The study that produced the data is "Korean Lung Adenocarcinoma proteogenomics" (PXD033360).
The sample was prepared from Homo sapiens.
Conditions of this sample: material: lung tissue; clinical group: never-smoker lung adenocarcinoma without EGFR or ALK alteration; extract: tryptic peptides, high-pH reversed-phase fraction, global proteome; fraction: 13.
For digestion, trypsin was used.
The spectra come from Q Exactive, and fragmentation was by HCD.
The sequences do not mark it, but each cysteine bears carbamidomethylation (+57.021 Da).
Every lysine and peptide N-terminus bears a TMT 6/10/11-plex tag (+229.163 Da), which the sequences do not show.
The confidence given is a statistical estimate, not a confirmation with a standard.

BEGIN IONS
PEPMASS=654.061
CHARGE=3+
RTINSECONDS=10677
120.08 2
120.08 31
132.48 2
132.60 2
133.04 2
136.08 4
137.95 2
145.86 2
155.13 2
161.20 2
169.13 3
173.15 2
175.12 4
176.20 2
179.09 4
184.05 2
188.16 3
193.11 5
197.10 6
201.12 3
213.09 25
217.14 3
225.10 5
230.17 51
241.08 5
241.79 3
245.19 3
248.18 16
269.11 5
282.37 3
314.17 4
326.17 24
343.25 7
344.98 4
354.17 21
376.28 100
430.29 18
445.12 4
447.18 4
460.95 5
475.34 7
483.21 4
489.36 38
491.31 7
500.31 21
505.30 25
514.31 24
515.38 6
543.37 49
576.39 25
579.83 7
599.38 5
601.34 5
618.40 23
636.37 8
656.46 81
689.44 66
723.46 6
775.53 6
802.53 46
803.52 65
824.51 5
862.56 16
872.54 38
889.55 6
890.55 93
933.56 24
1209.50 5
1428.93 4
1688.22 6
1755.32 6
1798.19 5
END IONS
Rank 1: LSLIFSHMLAELK
Estimated confidence: 65%
Also possible: LSLIFSHMLAEIK - 30%
Precursor neutral mass: 1959.161 Da
Labelled peaks, assuming the first:
120.08 imm(F)
197.10 SH-CO internal
201.12 SL internal
225.10 SH internal
230.17 tag ion
269.11 HM internal
314.17 LAE internal
343.25 b1
376.28 y1
430.29 b2
489.36 y2
505.30 b7-H2O 2+
514.31 b7 2+
515.38 a3
543.37 b3
579.83 b8 2+
618.40 y3
636.37 b9 2+
656.46 b4
689.44 y4
775.53 a5
802.53 y5
803.52 b5
862.56 a6
872.54 b6-H2O
890.55 b6
933.56 y6